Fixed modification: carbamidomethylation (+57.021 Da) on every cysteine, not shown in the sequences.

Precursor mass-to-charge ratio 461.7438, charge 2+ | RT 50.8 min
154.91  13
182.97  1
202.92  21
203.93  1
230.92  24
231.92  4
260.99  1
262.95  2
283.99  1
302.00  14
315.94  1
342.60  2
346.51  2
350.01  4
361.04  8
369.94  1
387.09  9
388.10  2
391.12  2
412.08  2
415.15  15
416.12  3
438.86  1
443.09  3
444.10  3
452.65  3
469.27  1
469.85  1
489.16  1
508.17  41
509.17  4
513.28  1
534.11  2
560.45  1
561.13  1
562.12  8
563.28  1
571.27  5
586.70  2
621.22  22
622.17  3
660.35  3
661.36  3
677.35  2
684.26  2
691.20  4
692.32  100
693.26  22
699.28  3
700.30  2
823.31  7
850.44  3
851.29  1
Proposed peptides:
#1 VMALFEGR: near certain
Monoisotopic mass: 921.4742 Da; Mass error: -1.3 ppm; Matched intensity: 81%; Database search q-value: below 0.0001; Observed mass: 921.473 Da
Ions assigned:
- a2, 202.92
- b2, 230.92
- b3, 302.00
- y6^2+, 346.51
- y3, 361.04
- a4, 387.09
- y7^2+, 412.08
- b4, 415.15
- b4 M+1, 416.12
- prec-H2O^2+, 452.65
- y4, 508.17
- y4 M+1, 509.17
- b5, 562.12
- b5 M+1, 563.28
- y5, 621.22
- y5 M+1, 622.17
- b6, 691.20
- y6, 692.32
- y6 M+1, 693.26
- y7, 823.31

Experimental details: Sample species: Rhizobium cf. leguminosarum. The study examines how Rhizobium leguminosarum metabolises sulfoquinovose by comparing whole-cell proteomes of cultures grown with and without sulfoquinovose. Five biological replicates per growth condition were analysed by label-free quantification. Protein digestion was performed with trypsin. Precursors were fragmented using CID; instrument: LTQ Orbitrap Elite. Fragments were measured at unit resolution, so match them within 0.5 m/z.